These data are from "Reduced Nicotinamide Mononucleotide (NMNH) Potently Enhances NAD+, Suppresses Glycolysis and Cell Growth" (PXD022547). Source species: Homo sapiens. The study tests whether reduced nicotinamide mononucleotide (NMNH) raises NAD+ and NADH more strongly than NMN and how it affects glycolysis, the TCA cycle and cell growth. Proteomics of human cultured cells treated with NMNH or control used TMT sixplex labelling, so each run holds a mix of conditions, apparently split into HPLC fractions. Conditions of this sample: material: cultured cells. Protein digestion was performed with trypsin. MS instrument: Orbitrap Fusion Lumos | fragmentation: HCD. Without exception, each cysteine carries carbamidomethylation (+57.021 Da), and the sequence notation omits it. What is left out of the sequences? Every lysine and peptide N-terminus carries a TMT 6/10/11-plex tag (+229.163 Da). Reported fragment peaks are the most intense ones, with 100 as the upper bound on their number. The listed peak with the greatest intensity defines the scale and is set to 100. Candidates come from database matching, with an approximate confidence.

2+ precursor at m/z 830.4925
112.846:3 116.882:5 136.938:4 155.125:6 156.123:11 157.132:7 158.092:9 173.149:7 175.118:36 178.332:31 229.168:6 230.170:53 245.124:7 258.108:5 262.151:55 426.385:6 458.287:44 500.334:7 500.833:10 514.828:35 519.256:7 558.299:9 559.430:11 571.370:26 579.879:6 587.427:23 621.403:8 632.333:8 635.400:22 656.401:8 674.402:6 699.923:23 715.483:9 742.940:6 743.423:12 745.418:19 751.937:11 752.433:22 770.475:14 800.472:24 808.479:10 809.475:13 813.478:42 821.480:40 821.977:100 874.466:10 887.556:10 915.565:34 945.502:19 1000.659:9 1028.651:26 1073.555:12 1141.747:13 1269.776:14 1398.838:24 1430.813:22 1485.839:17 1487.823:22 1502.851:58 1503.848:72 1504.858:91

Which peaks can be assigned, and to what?
175.118 = y1 | 262.151 = y2 | 519.256 = y4 | 632.333 = y5 | 745.418 = y6 | 874.466 = y7 | 945.502 = y8 | 1073.555 = y9 | 587.427 = b1 | 715.483 = b2 | 915.565 = b4 | 1028.651 = b5 | 514.828 = b5(2+) | 1141.747 = b6 | 571.370 = b6(2+) | 1269.776 = b7 | 635.400 = b7(2+) | 1398.838 = b8 | 699.923 = b8(2+) | 158.092 = y1-NH3 | 245.124 = y2-NH3 | 559.430 = a1 | 1000.659 = a5 | 821.480 = prec-H2O(2+) | 821.977 = prec-NH3(2+) | 258.108 = int. QE | 230.170 = cleaved tag

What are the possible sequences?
{"KQAEILQESR": "99%"}

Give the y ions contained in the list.
y1, y2, y4, y5, y6, y7, y8 and y9.

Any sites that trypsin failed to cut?
Missed cleavage count: 1; located after K1.